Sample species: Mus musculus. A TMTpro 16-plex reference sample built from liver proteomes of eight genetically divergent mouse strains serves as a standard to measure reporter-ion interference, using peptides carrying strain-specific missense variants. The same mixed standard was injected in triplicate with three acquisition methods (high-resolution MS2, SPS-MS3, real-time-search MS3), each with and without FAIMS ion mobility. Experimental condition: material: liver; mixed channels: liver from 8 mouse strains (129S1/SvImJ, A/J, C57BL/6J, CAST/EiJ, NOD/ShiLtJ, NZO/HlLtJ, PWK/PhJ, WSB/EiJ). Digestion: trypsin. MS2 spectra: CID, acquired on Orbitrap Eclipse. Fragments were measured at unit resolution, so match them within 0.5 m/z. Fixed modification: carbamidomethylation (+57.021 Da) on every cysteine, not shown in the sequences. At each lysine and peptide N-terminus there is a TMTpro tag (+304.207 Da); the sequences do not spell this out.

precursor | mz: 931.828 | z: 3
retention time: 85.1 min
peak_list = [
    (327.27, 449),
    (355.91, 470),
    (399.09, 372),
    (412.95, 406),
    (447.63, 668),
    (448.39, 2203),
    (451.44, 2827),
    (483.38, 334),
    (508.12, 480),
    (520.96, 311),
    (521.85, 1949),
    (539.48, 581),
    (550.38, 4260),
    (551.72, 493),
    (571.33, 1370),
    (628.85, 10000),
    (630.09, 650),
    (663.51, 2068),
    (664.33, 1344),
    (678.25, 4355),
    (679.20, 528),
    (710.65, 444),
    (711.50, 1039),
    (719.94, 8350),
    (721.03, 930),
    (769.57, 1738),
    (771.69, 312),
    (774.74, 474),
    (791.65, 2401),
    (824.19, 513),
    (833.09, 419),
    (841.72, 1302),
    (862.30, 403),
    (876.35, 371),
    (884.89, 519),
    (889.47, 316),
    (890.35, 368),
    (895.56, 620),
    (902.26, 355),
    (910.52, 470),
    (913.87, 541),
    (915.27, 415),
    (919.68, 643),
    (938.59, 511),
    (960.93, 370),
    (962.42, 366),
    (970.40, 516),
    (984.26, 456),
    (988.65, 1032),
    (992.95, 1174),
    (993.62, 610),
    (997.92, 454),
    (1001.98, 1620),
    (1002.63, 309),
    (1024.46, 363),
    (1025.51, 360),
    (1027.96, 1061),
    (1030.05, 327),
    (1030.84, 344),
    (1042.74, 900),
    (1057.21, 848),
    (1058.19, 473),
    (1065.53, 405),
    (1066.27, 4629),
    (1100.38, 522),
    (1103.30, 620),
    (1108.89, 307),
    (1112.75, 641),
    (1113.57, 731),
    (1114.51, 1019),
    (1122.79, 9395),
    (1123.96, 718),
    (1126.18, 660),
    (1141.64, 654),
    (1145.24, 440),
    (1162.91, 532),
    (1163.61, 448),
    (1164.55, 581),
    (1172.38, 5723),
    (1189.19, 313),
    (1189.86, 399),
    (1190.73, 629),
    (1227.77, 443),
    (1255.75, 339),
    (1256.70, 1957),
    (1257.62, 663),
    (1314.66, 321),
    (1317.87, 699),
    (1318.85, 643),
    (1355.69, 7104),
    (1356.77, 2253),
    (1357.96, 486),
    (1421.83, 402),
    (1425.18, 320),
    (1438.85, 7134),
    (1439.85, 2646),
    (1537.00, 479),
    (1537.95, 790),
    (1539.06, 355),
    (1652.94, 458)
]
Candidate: D[-18.0106]HGDLAFVDVPNDSSFQIVK
Estimated probability: 55%
Not ruled out: DHGD[-18.0106]LAFVDVPNDSSFQIVK (confidence 30%); none of these (confidence 15%)
The fragments leave the site open.
Source protein: Arginase-1 (Arg1, Q61176); Residues: 49-68; Protein's organism: Mus musculus; Observed mass: 2792.462 Da
Peak assignments for the leading candidate:
448.39 → b6++
451.44 → y1
521.85 → b7++
539.48 → b2
550.38 → y2
571.33 → b8++
628.85 → b9++
663.51 → y3
678.25 → b10++
711.50 → b4
719.94 → y10++
769.57 → y11++
791.65 → y4
841.72 → b13++
895.56 → b6
938.59 → y5
992.95 → b16-H2O++
1001.98 → b16++
1057.21 → b17-H2O++
1066.27 → b17++
1112.75 → y7
1122.79 → b18++
1141.64 → b8
1172.38 → b19++
1227.77 → y8
1256.70 → b9
1257.62 → b9 isotope
1355.69 → b10
1356.77 → b10 isotope
1438.85 → y10
1439.85 → y10 isotope
1537.95 → y11
1539.06 → y11 isotope
1652.94 → y12